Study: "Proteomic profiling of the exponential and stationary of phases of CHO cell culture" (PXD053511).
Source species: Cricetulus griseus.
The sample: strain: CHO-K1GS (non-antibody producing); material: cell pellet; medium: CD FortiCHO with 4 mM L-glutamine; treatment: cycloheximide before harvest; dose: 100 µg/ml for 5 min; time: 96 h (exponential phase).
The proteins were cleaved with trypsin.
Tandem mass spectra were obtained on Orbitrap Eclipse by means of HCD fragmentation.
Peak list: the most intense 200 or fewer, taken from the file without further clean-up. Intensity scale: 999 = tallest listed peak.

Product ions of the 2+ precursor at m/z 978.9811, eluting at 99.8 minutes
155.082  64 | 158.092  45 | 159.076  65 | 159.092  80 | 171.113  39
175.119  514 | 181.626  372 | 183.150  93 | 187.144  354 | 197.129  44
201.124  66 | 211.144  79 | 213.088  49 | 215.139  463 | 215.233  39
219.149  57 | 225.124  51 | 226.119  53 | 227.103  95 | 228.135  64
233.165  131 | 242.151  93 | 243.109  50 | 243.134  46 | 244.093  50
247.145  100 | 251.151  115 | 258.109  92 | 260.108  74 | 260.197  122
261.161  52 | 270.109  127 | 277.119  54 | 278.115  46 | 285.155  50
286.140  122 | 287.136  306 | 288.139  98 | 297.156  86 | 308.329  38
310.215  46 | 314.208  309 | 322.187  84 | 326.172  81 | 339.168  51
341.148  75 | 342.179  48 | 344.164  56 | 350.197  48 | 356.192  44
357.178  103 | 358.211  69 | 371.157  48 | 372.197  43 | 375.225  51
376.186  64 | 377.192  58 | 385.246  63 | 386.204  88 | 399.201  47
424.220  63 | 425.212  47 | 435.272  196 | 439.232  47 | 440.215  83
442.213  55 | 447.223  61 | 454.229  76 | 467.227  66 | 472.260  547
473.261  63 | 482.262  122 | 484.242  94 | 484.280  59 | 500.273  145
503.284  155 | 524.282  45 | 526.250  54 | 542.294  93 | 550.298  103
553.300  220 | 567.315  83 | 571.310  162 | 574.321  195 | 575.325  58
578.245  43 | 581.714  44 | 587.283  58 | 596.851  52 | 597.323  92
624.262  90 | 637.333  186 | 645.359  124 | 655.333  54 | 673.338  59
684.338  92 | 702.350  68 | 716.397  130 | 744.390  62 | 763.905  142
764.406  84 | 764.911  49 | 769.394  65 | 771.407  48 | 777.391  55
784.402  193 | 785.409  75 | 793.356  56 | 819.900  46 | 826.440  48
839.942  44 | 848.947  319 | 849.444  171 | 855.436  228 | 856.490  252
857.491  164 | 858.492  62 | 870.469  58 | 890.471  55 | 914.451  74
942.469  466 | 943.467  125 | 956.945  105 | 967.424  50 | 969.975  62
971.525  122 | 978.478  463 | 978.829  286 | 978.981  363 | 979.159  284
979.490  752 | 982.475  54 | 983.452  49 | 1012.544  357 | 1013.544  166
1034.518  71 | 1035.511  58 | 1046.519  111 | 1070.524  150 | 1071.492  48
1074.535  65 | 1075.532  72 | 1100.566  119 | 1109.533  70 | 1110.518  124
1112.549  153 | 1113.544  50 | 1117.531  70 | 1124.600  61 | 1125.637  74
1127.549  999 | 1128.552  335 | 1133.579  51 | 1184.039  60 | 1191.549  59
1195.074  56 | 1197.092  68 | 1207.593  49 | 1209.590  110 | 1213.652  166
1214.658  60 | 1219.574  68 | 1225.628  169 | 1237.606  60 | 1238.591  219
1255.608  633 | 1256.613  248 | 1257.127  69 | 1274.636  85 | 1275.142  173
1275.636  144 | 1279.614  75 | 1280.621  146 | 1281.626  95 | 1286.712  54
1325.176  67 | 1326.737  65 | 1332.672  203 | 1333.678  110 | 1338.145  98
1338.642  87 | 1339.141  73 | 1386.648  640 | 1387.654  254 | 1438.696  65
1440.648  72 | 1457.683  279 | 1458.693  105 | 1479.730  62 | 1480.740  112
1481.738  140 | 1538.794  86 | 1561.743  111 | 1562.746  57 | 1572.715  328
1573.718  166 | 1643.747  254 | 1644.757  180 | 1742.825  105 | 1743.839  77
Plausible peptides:
  TIVADAMQGQSAFSDLFR, secure, 99%
Molecular formula: C85H133N23O28S; Precursor error: +3.3 ppm; Share of listed intensity explained: 46%; Bonds covered: 16 of 17; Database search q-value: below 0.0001; Neutral mass: 1955.948 Da; Residues whose order the peaks leave open: T1-I2
Peak identities:
158.092,y1-NH3
159.076,SA internal
171.113,VA internal
175.119,y1
187.144,a2
197.129,b2-H2O
215.139,b2
258.109,ADA internal
260.108,MQ internal
286.140,VAD internal
287.136,QSA internal
288.139,QSA internal isotope
314.208,b3
322.187,y2
357.178,VADA internal
376.186,DLF internal
385.246,b4
435.272,y3
482.262,b5-H2O
500.273,b5
550.298,y4
553.300,b6-H2O
571.310,b6
637.333,y5
684.338,b7-H2O
702.350,b7
784.402,y6
785.409,y6 isotope
855.436,y7
942.469,y8
943.467,y8 isotope
969.975,precursor-H2O++
978.981,precursor++
979.490,precursor++ isotope
1070.524,y9
1109.533,y10-H2O
1110.518,y10-NH3
1127.549,y10
1128.552,y10 isotope
1237.606,y11-H2O
1238.591,y11-NH3
1255.608,y11
1256.613,y11 isotope
1386.648,y12
1387.654,y12 isotope
1440.648,y13-NH3
1457.683,y13
1458.693,y13 isotope
1572.715,y14
1573.718,y14 isotope
1643.747,y15
1644.757,y15 isotope
1742.825,y16
1743.839,y16 isotope
Likely interfering peptide: IFPGDTILETGEVIPPMK, charge 2, m/z 979.02; its peaks: b2 261.161, b3 358.211, y4 472.260, b7 744.390, y9 971.525, y10 1100.566, y11 1213.652, y12 1326.737